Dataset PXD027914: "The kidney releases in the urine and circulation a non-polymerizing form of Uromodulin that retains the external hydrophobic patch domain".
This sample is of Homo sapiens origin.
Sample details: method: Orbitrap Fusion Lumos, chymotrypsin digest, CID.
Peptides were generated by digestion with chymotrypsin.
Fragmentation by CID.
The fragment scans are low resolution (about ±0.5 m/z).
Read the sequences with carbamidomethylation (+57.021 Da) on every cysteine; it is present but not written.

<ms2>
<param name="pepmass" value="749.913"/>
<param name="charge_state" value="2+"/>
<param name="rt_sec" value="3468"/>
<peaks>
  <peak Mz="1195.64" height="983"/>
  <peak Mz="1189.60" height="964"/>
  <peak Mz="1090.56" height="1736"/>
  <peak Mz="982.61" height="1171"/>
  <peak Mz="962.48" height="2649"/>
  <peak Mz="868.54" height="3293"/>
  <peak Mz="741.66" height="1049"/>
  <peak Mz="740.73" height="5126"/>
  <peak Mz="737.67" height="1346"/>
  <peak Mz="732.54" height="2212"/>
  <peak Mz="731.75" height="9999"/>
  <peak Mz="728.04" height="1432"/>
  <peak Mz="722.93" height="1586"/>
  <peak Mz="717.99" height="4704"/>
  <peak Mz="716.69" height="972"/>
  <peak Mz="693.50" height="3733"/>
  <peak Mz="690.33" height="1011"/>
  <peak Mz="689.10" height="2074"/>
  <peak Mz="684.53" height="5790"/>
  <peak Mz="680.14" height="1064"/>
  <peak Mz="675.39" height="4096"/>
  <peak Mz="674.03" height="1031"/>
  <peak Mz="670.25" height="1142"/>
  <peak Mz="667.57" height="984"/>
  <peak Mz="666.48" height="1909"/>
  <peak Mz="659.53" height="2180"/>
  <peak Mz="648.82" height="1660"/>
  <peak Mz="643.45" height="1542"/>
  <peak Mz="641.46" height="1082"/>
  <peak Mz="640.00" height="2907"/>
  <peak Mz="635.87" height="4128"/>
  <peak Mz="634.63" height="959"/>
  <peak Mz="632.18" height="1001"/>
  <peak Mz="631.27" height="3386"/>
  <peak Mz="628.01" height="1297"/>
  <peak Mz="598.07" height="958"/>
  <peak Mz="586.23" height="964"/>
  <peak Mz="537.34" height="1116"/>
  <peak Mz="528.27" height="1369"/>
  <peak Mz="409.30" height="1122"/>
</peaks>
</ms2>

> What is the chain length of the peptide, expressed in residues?
It contains 14 residues.

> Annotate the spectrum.
mz,ion
631.27,y6
962.48,y9
1090.56,y10
1189.60,y11
693.50,y13 2+
409.30,b4
537.34,b5
634.63,b6
868.54,b8
1195.64,b11
684.53,b13 2+ or y13-H2O 2+
740.73,precursor-H2O 2+
632.18,y6 M+1

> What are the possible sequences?
IPVVKPSM(ox)PETTAL
Posterior probability: 99%

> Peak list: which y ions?
y6, y9, y10, y11 and y13.